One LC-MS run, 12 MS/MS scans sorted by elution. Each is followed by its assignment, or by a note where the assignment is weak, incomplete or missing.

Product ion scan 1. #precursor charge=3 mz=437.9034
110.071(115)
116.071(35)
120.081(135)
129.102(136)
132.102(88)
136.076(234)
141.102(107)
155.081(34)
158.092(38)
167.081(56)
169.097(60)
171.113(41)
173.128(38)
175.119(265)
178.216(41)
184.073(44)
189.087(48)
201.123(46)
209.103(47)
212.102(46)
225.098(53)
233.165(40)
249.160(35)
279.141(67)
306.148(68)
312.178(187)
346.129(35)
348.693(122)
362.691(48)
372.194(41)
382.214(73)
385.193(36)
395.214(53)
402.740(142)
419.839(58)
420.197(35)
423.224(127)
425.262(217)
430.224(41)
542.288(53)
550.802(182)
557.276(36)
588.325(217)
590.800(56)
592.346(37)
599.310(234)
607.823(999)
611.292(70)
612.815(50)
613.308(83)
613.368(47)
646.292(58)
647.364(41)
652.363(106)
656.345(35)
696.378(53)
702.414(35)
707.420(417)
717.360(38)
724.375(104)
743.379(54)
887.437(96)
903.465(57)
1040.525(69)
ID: PNNRELYIHR 99%
Molecular formula: C57H90N20O16
Intensity explained: 52%
Protein match: Eukaryotic initiation factor 4A-III (EIF4A3, P38919)
Position in protein: 355-364
Order taken from the database: N3-E5
Peak annotations: 175.119 -> y1 +R, 312.178 -> y2 +H, 425.262 -> y3 +I, 588.325 -> y4 +Y, 550.802 -> y8++, 607.823 -> y9++ +N, 212.102 -> b2 +PN, 611.292 -> b5 +NRE, 306.148 -> b5++, 724.375 -> b6 +L, 362.691 -> b6++, 887.437 -> b7 +Y, 158.092 -> y1-NH3, 542.288 -> y8-NH3++, 599.310 -> y9-NH3++, 696.378 -> a6, 656.345 -> prec++, 385.193 -> int(NNR), 110.071 -> Imm-H, 136.076 -> Imm-Y

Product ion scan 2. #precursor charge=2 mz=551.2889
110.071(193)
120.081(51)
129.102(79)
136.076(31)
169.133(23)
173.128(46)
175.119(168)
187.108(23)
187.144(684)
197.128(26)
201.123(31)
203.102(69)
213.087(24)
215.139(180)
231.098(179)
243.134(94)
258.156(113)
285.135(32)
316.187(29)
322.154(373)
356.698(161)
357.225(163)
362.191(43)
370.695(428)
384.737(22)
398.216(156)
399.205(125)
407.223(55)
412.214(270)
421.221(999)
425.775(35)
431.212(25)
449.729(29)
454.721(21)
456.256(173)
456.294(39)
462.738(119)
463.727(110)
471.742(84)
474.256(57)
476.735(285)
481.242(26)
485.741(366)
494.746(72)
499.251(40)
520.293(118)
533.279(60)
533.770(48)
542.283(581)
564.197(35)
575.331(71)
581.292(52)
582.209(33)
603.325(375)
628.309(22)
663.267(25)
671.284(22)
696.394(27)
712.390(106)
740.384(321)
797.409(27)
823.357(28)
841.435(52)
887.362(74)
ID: RVAEFHTEL 99%
Molecular formula: C49H76N14O15
Intensity explained: 57%
Protein match: 26S proteasome non-ATPase regulatory subunit 8 (PSMD8, P48556)
Position in protein: 204-212
Order taken from the database: R1-E4
Peak annotations: 362.191 -> y3 +TEL, 499.251 -> y4 +H, 456.256 -> b4, 603.325 -> b5 +F, 740.384 -> b6 +H, 370.695 -> b6++, 841.435 -> b7 +T, 421.221 -> b7++, 485.741 -> b8++ +E, 243.134 -> y2-H2O, 481.242 -> y4-H2O, 628.309 -> y5-H2O, 412.214 -> b7-H2O++, 476.735 -> b8-H2O++, 575.331 -> a5, 712.390 -> a6, 542.283 -> prec-H2O++, 203.102 -> int(TE-CO), 213.087 -> int(TE-H2O), 231.098 -> int(TE), 285.135 -> int(FH), 110.071 -> Imm-H, 120.081 -> Imm-F

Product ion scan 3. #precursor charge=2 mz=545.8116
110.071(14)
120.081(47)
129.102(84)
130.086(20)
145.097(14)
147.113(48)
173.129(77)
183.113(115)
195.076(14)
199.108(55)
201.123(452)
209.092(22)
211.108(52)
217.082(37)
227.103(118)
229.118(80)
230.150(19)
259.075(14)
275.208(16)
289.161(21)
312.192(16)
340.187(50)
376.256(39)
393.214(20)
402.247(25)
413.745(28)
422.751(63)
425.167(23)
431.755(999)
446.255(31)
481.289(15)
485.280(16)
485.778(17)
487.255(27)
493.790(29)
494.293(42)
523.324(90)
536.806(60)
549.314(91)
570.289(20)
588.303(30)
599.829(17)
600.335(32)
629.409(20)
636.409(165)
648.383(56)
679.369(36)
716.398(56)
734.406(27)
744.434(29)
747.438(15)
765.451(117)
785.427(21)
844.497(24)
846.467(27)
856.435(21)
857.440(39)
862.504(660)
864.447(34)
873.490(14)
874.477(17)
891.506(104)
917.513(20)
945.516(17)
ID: EVPEIFTKK 99%
Molecular formula: C51H83N11O15
Intensity explained: 74%
Protein match: Zinc finger CCHC domain-containing protein 8 (ZCCHC8, Q6NZY4)
Position in protein: 582-590
Order taken from the database: none
Peak annotations: 147.113 -> y1 +K, 275.208 -> y2 +K, 376.256 -> y3 +T, 523.324 -> y4 +F, 636.409 -> y5 +I, 765.451 -> y6 +E, 862.504 -> y7 +P, 431.755 -> y7++, 481.289 -> y8++ +V, 229.118 -> b2 +EV, 129.102 -> y1-H2O, 130.086 -> y1-NH3, 747.438 -> y6-H2O, 844.497 -> y7-H2O, 422.751 -> y7-H2O++, 211.108 -> b2-H2O, 201.123 -> a2, 536.806 -> prec-H2O++, 199.108 -> int(PE-CO), 209.092 -> int(PE-H2O), 227.103 -> int(PE), 230.150 -> int(TK), 340.187 -> int(PEI), 487.255 -> int(PEIF), 588.303 -> int(PEIFT), 716.398 -> int(PEIFTK), 120.081 -> Imm-F
Probable second peptide in the scan: SIFDGRVVAK, charge 2, m/z 546.31; its peaks: 629.409 -> y6, 744.434 -> y7, 874.477 -> b8, 891.506 -> y8, 945.516 -> b9

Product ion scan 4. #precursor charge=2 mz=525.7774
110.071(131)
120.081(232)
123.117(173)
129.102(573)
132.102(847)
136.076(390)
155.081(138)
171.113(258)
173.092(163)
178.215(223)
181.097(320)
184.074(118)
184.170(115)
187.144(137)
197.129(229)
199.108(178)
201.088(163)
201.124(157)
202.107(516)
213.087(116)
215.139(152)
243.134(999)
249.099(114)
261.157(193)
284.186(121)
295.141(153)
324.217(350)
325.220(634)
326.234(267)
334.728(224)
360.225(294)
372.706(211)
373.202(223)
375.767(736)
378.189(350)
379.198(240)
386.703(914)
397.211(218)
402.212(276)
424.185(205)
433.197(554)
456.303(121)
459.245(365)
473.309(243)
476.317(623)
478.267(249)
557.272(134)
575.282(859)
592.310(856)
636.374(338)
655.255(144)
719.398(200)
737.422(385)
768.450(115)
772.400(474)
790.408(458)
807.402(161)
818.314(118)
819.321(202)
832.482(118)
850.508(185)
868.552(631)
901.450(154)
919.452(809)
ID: KSYVNPTEL 99%
Molecular formula: C47H75N11O16
Intensity explained: 38%
Protein match: Ral GTPase-activating protein subunit beta (RALGAPB, Q86X10)
Position in protein: 602-610
Order taken from the database: K1-Y3, P6-T7
Peak annotations: 132.102 -> y1 +L, 459.245 -> y4 +PTE, 379.198 -> b3 +KSY, 478.267 -> b4 +V, 592.310 -> b5 +N, 790.408 -> b7 +PT, 919.452 -> b8 +E, 243.134 -> y2-H2O, 199.108 -> b2-NH3, 575.282 -> b5-NH3, 772.400 -> b7-H2O, 386.703 -> b7-H2O++, 901.450 -> b8-H2O, 136.076 -> Imm-Y
Probable second peptide in the scan: EAITYIVNK, charge 2, m/z 525.80; its peaks: 201.088 -> b2, 261.157 -> y2, 360.225 -> y3, 473.309 -> y4, 636.374 -> y5, 737.422 -> y6, 850.508 -> y7

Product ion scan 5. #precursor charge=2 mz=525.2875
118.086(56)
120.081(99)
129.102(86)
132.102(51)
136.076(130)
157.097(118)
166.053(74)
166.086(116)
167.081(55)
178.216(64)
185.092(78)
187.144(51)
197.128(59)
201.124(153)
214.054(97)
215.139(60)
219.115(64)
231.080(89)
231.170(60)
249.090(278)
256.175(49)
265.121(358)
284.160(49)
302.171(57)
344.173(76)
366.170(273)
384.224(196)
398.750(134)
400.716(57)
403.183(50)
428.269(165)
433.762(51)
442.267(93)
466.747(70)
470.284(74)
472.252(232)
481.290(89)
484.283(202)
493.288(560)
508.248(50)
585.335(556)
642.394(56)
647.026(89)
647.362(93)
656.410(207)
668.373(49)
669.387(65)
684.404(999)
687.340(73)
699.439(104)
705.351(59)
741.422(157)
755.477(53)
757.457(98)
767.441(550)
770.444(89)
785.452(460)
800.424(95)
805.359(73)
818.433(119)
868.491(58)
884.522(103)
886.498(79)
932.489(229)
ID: TRVDLVTM[+15.9949]V 99%
Molecular formula: C44H80N12O15S
Intensity explained: 61%
Protein match: Glutamine-dependent NAD(+) synthetase (NADSYN1, Q6IA69)
Position in protein: 211-219
Order taken from the database: T1-D4
Peak annotations: 118.086 -> y1 +V, 265.121 -> y2 +M[+15.9949], 366.170 -> y3 +T, 472.252 -> b4, 585.335 -> b5 +L, 684.404 -> b6 +V, 785.452 -> b7 +T, 932.489 -> b8 +M[+15.9949], 466.747 -> b8++, 201.124 -> y2-CH4SO, 302.171 -> y3-CH4SO, 884.522 -> y8-CH4SO, 767.441 -> b7-H2O, 384.224 -> b7-H2O++, 868.491 -> b8-CH4SO, 656.410 -> a6, 757.457 -> a7, 493.288 -> prec-CH4SO++, 231.080 -> int(TM[+15.9949]-H2O), 249.090 -> int(TM[+15.9949]), 256.175 -> int(RV)

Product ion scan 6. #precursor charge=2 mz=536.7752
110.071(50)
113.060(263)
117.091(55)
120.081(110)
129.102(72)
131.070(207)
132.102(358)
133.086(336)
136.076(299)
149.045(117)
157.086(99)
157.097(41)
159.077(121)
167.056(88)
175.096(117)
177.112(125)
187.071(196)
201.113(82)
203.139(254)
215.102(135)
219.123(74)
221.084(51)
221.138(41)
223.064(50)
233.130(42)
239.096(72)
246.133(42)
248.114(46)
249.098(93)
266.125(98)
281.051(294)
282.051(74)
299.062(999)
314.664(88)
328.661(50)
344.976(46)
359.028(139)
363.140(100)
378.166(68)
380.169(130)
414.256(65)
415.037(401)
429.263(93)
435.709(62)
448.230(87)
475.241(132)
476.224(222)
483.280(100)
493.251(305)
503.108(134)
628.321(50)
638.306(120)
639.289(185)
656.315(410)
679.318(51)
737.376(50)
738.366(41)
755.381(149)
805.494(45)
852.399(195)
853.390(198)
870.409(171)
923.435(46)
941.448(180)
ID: QHNIYVDAL 99%
Molecular formula: C48H73N13O15
Intensity explained: 49%
Protein match: Syndetin (VPS50, Q96JG6)
Position in protein: 811-819
Order taken from the database: Q1-H2
Peak annotations: 132.102 -> y1 +L, 203.139 -> y2 +A, 266.125 -> b2 +QH, 380.169 -> b3 +N, 493.251 -> b4 +I, 656.315 -> b5 +Y, 328.661 -> b5++, 755.381 -> b6 +V, 870.409 -> b7 +D, 435.709 -> b7++, 941.448 -> b8 +A, 248.114 -> b2-H2O, 249.098 -> b2-NH3, 363.140 -> b3-NH3, 475.241 -> b4-H2O, 476.224 -> b4-NH3, 638.306 -> b5-H2O, 639.289 -> b5-NH3, 737.376 -> b6-H2O, 852.399 -> b7-H2O, 853.390 -> b7-NH3, 923.435 -> b8-H2O, 628.321 -> a5, 159.077 -> int(DA-CO), 187.071 -> int(DA), 215.102 -> int(VD), 378.166 -> int(YVD), 110.071 -> Imm-H, 136.076 -> Imm-Y

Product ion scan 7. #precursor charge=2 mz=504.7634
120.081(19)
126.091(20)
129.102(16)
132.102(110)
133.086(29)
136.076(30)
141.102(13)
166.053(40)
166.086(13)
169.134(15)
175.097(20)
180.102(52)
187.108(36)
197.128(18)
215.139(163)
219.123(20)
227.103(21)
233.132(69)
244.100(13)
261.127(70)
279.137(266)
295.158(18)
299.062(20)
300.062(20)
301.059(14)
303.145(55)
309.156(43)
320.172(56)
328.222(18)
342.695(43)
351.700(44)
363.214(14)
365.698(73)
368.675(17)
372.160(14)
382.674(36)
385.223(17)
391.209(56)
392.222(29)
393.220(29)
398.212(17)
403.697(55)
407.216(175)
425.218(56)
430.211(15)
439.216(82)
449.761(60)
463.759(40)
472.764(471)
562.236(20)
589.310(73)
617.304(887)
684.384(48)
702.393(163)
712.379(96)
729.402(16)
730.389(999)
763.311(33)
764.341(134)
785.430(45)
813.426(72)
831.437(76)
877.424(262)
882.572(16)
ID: YRAPEIM[+15.9949]L 90%; alternatively YRAPELM[+15.9949]L 10%
Mass alone cannot separate the I and L versions.
Molecular formula: C45H73N11O13S
Intensity explained: 74%
Order taken from the database: Y1-R2, P4-E5
Peak annotations (best match): 132.102 -> y1 +L, 279.137 -> y2 +M[+15.9949], 392.222 -> y3 +I, 320.172 -> b2 +YR, 391.209 -> b3 +A, 617.304 -> b5 +PE, 309.156 -> b5++, 730.389 -> b6 +I, 365.698 -> b6++, 877.424 -> b7 +M[+15.9949], 439.216 -> b7++, 215.139 -> y2-CH4SO, 261.127 -> y2-H2O, 328.222 -> y3-CH4SO, 303.145 -> b2-NH3, 712.379 -> b6-H2O, 813.426 -> b7-CH4SO, 430.211 -> b7-H2O++, 363.214 -> a3, 589.310 -> a5, 702.393 -> a6, 472.764 -> prec-CH4SO++, 227.103 -> int(PE), 136.076 -> Imm-Y

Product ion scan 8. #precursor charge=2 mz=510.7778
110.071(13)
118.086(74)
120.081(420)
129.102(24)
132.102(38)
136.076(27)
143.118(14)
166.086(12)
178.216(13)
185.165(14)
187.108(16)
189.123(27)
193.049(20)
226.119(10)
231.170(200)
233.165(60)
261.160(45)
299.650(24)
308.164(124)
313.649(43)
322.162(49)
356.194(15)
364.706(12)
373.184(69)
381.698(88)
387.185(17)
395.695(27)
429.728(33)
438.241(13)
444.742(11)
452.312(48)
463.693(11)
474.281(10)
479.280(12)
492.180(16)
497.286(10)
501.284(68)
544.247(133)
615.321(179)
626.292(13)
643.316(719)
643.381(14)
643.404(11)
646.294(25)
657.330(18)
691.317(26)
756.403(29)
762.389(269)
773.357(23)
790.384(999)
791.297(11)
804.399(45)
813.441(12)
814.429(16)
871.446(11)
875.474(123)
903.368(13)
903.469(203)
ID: TRDGNVFLV 99%
Molecular formula: C45H73N13O14
Intensity explained: 79%
Protein match: Nuclear factor erythroid 2-related factor 2 (NFE2L2, Q16236)
Position in protein: 586-594
Order taken from the database: T1-D3, G4-N5
Peak annotations: 118.086 -> y1 +V, 231.170 -> y2 +L, 373.184 -> b3 +TRD, 544.247 -> b5 +GN, 643.316 -> b6 +V, 322.162 -> b6++, 790.384 -> b7 +F, 395.695 -> b7++, 903.469 -> b8 +L, 626.292 -> b6-NH3, 313.649 -> b6-NH3++, 773.357 -> b7-NH3, 387.185 -> b7-NH3++, 615.321 -> a6, 762.389 -> a7, 875.474 -> a8, 233.165 -> int(FL-CO), 261.160 -> int(FL), 120.081 -> Imm-F

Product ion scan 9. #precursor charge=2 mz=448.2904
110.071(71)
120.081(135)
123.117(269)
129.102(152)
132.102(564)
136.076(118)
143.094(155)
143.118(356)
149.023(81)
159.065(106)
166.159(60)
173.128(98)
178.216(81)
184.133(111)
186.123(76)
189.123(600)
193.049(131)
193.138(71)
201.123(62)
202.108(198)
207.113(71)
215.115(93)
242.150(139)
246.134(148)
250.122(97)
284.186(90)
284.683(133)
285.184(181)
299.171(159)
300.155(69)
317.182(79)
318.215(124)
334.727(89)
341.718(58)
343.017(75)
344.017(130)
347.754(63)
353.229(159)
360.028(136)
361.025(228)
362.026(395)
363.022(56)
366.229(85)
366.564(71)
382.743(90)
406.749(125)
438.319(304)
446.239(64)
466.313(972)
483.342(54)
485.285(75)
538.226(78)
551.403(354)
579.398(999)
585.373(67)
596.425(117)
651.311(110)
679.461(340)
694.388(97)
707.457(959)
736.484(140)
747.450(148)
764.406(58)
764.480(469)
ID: RPVILQGL 98%
Molecular formula: C41H74N12O10
Intensity explained: 54%
Protein match: JmjC domain-containing protein 8 (JMJD8, Q96S16)
Position in protein: 64-71
Order taken from the database: R1-V3
Peak annotations: 132.102 -> y1 +L, 189.123 -> y2 +G, 317.182 -> y3 +Q, 353.229 -> b3 +RPV, 466.313 -> b4 +I, 579.398 -> b5 +L, 707.457 -> b6 +Q, 764.480 -> b7 +G, 382.743 -> b7++, 299.171 -> y3-H2O, 300.155 -> y3-NH3, 747.450 -> b7-NH3, 438.319 -> a4, 551.403 -> a5, 679.461 -> a6, 736.484 -> a7, 242.150 -> int(LQ)

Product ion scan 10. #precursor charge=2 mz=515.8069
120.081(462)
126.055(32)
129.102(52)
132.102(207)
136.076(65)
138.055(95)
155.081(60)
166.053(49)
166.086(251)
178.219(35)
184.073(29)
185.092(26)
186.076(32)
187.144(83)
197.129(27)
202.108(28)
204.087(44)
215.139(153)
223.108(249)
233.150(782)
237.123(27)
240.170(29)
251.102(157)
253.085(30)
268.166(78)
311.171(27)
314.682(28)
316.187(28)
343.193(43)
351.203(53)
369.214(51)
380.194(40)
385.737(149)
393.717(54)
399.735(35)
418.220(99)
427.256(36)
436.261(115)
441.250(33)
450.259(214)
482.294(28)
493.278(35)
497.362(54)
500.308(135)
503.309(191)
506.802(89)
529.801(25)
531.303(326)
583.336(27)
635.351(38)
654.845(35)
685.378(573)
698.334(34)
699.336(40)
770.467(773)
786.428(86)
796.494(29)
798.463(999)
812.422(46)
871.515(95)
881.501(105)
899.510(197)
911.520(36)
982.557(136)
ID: FRNIPGITL 99%
Molecular formula: C48H79N13O12
Intensity explained: 70%
Protein match: Large ribosomal subunit protein uL4 (RPL4, P36578)
Position in protein: 221-229
Order taken from the database: F1-N3
Peak annotations: 132.102 -> y1 +L, 233.150 -> y2 +T, 500.308 -> y5 +PGI, 418.220 -> b3 +FRN, 531.303 -> b4 +I, 314.682 -> b5++ +P, 685.378 -> b6 +G, 343.193 -> b6++, 798.463 -> b7 +I, 399.735 -> b7++, 899.510 -> b8 +T, 450.259 -> b8++, 215.139 -> y2-H2O, 482.294 -> y5-H2O, 881.501 -> b8-H2O, 441.250 -> b8-H2O++, 503.309 -> a4, 770.467 -> a7, 871.515 -> a8, 506.802 -> prec-H2O++, 155.081 -> int(PG), 268.166 -> int(IPG), 369.214 -> int(PGIT), 120.081 -> Imm-F

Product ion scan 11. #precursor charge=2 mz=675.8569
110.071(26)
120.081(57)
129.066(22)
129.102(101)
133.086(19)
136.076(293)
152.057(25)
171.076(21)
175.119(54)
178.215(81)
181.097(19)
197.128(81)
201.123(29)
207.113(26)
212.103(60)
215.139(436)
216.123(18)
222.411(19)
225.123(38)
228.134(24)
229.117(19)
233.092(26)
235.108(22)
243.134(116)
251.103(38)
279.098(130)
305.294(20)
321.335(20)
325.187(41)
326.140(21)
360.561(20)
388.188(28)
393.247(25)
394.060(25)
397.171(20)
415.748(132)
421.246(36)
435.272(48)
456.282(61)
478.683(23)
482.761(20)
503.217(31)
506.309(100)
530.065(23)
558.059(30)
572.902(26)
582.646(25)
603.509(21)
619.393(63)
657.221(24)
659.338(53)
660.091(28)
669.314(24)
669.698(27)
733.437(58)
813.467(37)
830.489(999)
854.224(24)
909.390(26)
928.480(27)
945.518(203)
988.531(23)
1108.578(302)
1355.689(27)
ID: EIYDPNLAFLR 99%
Molecular formula: C63H95N15O18
Intensity explained: 73%
Protein match: 1-phosphatidylinositol 4,5-bisphosphate phosphodiesterase gamma-2 (PLCG2, P16885)
Position in protein: 1123-1133
Order taken from the database: E1-I2, F9-L10
Peak annotations: 175.119 -> y1 +R, 435.272 -> y3 +FL, 506.309 -> y4 +A, 619.393 -> y5 +L, 733.437 -> y6 +N, 830.489 -> y7 +P, 415.748 -> y7++, 945.518 -> y8 +D, 1108.578 -> y9 +Y, 243.134 -> b2 +EI, 813.467 -> y7-NH3, 928.480 -> y8-NH3, 225.123 -> b2-H2O, 388.188 -> b3-H2O, 503.217 -> b4-H2O, 215.139 -> a2, 212.103 -> int(PN), 228.134 -> int(NL), 251.103 -> int(YD-CO), 279.098 -> int(YD), 325.187 -> int(PNL), 120.081 -> Imm-F, 136.076 -> Imm-Y

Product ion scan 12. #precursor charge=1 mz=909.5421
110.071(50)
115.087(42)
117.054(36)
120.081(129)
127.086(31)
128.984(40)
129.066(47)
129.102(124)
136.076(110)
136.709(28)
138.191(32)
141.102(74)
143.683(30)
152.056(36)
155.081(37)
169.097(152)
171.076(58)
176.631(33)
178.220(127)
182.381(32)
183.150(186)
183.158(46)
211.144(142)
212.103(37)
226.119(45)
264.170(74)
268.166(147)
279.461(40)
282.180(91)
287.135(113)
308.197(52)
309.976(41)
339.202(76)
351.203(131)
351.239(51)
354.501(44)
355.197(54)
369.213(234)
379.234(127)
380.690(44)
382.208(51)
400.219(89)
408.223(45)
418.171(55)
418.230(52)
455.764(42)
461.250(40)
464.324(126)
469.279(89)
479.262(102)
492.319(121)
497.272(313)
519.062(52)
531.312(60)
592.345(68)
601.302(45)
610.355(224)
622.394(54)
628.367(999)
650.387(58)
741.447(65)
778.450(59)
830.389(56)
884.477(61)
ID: LPAPLGTIGA 75%; alternatively APLPLGTGAL 10%
More than one peptide fits the precursor and some of the fragments.
Peak annotations (best match): 418.230 -> y5, 531.312 -> y6 +L, 628.367 -> y7 +P, 211.144 -> b2 +LP, 282.180 -> b3 +A, 379.234 -> b4 +P, 492.319 -> b5 +L, 650.387 -> b7 +GT, 129.066 -> y2-H2O, 400.219 -> y5-H2O, 610.355 -> y7-H2O, 778.450 -> y9-H2O, 183.150 -> a2, 351.239 -> a4, 464.324 -> a5, 622.394 -> a7, 268.166 -> int(PLG), 339.202 -> int(APLG), 369.213 -> int(PLGT)

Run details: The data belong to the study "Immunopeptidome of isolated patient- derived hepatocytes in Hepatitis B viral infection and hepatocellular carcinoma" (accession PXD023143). The sample material stems from Homo sapiens. Sample conditions: extract: HLA-I bound peptides (immunoprecipitation). There was no protease digestion in this experiment. Instrument: Orbitrap Fusion Lumos (fragmentation by HCD).